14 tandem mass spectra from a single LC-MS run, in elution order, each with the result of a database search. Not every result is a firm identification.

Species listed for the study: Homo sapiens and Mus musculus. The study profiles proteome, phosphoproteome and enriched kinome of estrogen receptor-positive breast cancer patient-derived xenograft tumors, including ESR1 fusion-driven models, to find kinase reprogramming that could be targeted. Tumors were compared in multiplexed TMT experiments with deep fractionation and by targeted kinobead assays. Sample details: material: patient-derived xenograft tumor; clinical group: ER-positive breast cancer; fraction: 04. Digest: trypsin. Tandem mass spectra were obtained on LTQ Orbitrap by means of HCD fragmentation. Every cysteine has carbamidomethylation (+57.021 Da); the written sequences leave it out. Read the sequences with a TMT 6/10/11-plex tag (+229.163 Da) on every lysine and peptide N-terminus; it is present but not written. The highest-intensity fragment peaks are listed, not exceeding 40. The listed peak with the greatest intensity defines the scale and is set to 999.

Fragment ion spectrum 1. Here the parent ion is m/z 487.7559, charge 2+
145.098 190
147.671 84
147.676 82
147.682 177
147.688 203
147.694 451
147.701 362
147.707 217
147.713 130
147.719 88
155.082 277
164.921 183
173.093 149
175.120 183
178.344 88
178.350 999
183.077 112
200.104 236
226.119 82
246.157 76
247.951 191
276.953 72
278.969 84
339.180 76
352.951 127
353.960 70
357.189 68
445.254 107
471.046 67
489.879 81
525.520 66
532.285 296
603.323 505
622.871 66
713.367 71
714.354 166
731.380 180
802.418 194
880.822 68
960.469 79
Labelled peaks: -
Best hit: not identified
Observed mass: 973.497 Da

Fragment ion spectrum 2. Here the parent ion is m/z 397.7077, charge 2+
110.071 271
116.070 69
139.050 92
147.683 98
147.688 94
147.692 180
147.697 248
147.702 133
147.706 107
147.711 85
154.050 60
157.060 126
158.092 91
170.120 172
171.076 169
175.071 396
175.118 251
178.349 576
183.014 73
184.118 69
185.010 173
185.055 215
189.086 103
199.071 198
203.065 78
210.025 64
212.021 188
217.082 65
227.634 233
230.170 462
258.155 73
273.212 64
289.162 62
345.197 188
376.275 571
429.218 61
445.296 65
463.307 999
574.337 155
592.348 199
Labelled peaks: -
Best hit: unidentified
Observed mass: 793.401 Da

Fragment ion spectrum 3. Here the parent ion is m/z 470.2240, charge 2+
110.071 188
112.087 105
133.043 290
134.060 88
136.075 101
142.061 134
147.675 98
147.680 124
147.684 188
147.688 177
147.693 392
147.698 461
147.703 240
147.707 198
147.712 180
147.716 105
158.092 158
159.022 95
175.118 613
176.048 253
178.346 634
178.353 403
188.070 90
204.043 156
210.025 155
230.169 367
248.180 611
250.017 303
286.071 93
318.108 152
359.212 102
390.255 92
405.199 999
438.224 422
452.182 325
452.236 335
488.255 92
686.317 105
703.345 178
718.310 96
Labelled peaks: -
Best hit: unassigned
Observed mass: 938.433 Da

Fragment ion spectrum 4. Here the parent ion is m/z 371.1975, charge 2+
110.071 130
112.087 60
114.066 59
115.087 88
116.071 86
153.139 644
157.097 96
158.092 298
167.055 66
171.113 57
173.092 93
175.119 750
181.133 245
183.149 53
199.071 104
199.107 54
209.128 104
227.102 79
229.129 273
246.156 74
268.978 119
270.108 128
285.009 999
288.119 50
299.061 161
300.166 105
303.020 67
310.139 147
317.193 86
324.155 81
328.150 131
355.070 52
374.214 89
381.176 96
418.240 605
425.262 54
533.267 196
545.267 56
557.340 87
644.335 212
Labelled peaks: -
Best hit: unassigned
Observed mass: 740.380 Da

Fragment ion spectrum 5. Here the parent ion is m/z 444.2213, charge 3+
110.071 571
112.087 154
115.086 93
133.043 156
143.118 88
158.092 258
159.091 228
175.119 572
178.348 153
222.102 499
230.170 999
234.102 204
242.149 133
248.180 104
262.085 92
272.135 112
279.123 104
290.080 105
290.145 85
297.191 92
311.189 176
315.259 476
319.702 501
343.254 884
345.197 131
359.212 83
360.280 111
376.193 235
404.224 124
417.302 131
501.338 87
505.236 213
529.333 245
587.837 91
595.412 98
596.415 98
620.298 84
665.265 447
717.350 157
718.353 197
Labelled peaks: y1 175.119 | y3 376.193 | y4 505.236 | y5 665.265 | b1 343.254 | b2 529.333 | y1-NH3 158.092 | y2-NH3 272.135 | a1 315.259 | a2 501.338 | int(CE-CO) 262.085 | int(CE) 290.080 | Imm-H 110.071 | Imm-R-NH3 112.087 | Imm-C(cam) 133.043 | Imm-W 159.091 | tag ion 230.170
Best hit: IWHCESNR
Confidence: good
Next best: -
Intensity explained: 62%
Observed mass: 1329.642 Da
Residues the ladder does not order: S6-N7

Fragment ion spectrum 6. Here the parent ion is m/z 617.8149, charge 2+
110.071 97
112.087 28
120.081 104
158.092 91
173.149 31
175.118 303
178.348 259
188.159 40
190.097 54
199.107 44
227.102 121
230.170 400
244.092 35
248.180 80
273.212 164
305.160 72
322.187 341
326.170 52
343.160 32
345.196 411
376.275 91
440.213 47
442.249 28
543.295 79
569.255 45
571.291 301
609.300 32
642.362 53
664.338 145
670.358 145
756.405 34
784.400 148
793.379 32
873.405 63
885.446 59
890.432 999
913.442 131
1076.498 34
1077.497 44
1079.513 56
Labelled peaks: y1 175.118 | y2 322.187 | y5 664.338 | y6 793.379 | y7 890.432 | b1 345.196 | b2 442.249 | b3 571.291 | b4 670.358 | b5 784.400 | b6 913.442 | y1-NH3 158.092 | y2-NH3 305.160 | y7-NH3 873.405 | a3 543.295 | a4 642.362 | a5 756.405 | a6 885.446 | precursor-NH3 2+ 609.300 | int(PE-CO) 199.107 | int(PE) 227.102 | int(NE) 244.092 | int(PEV) 326.170 | int(EVN) 343.160 | int(PEVN) 440.213 | int(PEVNE) 569.255 | Imm-R-NH3 112.087 | Imm-F 120.081 | tag ion 230.170
Best hit: DPEVNEFR
Confidence: fair
Next best: DPEVQDFR (speculative)
More than one peptide fits the precursor and some of the fragments.
Observed mass: 1233.615 Da

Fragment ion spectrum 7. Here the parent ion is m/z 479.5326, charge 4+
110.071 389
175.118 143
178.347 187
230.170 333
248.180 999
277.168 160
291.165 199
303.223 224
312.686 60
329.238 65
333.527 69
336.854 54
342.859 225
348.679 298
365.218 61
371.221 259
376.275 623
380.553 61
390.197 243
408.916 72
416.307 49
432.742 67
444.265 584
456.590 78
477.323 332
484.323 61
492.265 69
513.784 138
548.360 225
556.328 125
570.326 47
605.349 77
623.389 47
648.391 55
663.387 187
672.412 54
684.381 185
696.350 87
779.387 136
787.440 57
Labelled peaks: -
Best hit: not identified
Observed mass: 1914.101 Da

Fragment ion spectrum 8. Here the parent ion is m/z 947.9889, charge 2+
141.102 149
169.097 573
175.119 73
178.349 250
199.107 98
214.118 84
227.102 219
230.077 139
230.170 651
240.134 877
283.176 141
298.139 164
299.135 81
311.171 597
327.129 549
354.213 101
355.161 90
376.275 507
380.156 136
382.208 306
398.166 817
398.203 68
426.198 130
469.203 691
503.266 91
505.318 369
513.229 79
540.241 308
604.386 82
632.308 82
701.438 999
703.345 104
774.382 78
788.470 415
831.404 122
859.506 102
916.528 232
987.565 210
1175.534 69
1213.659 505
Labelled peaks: -
Best hit: none found
Observed mass: 1893.963 Da

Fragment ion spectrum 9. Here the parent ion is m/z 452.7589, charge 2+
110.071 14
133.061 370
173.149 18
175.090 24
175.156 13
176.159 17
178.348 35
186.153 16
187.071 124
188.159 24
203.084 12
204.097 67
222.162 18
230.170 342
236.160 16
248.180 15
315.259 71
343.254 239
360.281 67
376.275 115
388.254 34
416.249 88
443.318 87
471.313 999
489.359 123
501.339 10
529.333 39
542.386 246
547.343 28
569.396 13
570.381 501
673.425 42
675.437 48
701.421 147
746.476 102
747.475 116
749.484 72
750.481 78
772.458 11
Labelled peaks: -
Best hit: not identified
Observed mass: 903.503 Da

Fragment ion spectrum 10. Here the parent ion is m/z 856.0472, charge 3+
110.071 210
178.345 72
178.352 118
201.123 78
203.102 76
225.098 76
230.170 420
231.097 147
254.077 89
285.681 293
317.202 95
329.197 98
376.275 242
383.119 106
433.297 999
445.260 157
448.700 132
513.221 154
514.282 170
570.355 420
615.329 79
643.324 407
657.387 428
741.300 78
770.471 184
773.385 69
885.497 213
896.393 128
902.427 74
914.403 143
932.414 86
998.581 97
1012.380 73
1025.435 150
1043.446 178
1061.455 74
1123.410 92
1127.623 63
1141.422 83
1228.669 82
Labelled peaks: -
Best hit: no confident match
Observed mass: 2565.120 Da

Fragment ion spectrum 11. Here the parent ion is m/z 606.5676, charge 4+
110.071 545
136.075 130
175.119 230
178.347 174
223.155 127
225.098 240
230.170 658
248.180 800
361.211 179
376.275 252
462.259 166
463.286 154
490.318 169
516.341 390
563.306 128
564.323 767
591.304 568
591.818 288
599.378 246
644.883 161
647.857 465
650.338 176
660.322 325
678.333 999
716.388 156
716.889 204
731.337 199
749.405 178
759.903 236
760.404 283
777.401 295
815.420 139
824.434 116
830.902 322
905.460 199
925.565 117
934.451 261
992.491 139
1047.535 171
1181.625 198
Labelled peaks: -
Best hit: no reliable match
Observed mass: 2422.241 Da

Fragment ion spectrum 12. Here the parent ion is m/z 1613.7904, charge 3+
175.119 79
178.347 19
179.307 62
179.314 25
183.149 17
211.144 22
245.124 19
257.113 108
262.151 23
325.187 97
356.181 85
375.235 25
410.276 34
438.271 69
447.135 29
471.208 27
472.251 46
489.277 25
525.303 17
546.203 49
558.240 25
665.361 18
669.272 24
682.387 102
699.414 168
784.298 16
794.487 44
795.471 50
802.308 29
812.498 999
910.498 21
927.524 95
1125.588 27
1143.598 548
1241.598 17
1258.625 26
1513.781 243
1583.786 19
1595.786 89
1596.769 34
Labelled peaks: -
Best hit: unassigned
Observed mass: 4838.349 Da

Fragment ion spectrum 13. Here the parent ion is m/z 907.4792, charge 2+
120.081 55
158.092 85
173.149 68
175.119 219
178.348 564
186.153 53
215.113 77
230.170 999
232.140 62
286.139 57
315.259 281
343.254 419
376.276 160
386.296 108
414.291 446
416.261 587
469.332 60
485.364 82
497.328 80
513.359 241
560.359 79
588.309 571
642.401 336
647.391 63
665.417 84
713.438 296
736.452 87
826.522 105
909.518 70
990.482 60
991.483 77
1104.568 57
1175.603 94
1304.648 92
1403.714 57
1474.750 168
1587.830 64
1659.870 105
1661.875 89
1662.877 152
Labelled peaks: -
Best hit: unidentified
Observed mass: 1812.944 Da

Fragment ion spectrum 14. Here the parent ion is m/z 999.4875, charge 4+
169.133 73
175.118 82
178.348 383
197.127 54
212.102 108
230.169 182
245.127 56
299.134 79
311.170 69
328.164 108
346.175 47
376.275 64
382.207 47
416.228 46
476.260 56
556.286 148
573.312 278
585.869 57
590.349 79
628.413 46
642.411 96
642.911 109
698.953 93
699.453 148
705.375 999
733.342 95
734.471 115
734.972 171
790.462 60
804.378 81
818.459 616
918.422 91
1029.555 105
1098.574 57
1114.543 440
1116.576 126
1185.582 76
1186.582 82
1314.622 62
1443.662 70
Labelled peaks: -
Best hit: no reliable match
Observed mass: 3993.921 Da